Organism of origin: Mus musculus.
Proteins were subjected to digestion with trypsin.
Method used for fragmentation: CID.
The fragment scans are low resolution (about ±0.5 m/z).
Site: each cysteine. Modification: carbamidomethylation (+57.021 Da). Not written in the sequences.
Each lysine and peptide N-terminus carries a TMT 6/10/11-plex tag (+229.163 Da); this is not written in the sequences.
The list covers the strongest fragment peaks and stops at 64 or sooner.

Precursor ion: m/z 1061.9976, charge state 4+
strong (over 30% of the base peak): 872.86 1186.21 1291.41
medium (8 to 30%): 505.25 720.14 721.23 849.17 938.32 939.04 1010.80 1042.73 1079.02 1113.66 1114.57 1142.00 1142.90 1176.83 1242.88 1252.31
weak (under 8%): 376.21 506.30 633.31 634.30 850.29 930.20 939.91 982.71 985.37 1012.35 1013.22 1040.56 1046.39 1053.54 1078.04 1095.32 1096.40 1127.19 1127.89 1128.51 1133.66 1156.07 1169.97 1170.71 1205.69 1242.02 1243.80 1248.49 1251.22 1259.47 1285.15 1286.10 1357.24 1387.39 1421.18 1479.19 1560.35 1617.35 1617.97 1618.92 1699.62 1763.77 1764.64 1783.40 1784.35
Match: TPGDFNYAYQKPENAAGSPDEEDYDYESQEK
Confidence: very high
Modified residues: only the fixed ones
Molecular formula: C178[13C]12H273N40[15N]3O67
Precursor error: +0.5 ppm
Bond coverage: 15 of 30
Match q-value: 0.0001
Protein's organism: Mus musculus
Measured neutral mass: 4243.961 Da
Order not shown by the fragments: T1-A8, Y9-K11, P12-E13, P19-D20, E21-D25
What each peak is:
- y1, 376.21
- y2, 505.25
- y2 M+1, 506.30
- y3, 633.31
- y3 M+1, 634.30
- y4, 720.14
- y4 M+1, 721.23
- y5, 849.17
- b11++, 872.86
- y13++, 938.32
- b13++, 985.37
- y15++, 1010.80
- y6, 1012.35
- y6 M+1, 1013.22
- b14++, 1042.73
- b15++, 1078.04
- b8, 1095.32
- b16++, 1113.66
- b17++, 1142.00
- b18-H2O++ or b18-NH3++, 1176.83
- y20-NH3++ or y20-H2O++, 1242.88
- b20++, 1291.41
- y9-H2O, 1387.39
- b25++, 1617.35